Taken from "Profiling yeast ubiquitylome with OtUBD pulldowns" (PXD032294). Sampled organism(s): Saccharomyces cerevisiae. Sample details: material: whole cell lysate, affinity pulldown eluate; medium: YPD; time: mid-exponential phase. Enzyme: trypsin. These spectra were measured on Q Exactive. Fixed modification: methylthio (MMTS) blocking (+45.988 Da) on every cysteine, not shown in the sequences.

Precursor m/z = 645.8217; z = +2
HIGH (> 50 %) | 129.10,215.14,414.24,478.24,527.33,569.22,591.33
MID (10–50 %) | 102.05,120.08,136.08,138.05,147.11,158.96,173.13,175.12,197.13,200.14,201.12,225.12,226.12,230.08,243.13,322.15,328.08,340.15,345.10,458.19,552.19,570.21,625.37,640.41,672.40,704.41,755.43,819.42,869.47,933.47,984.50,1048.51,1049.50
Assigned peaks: 591.33 = y5+; 215.14 = a2+; 478.24 = y4+; 527.33 = y5-CH4SO+; 414.24 = y4-CH4SO+; 569.22 = b5-H2O+; 984.50 = y9-CH4SO+; 704.41 = y6+; 640.41 = y6-CH4SO+; 175.12 = y1+; 1048.51 = y9+; 225.12 = b2-H2O+; 340.15 = b3-H2O+; 570.21 = b5-NH3+; 345.10 = int. DND; 230.08 = int. DN; 755.43 = y7-CH4SO+; 322.15 = y2+; 819.42 = y7+; 102.05 = a1+; 243.13 = b2+; 458.19 = int. LDND; 933.47 = y8+
Top hit: ELDNDILGVM(ox)R
Confidence in the match: near certain, 99%
PTMs: oxidation on M10
Elemental formula: C53H91N15O20S
Calculated mass: 1289.6286 Da
Precursor error: +0.2 ppm
Share of listed intensity explained: 69%
Cleavages seen: 8 of 10
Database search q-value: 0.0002
Observed mass: 1289.629 Da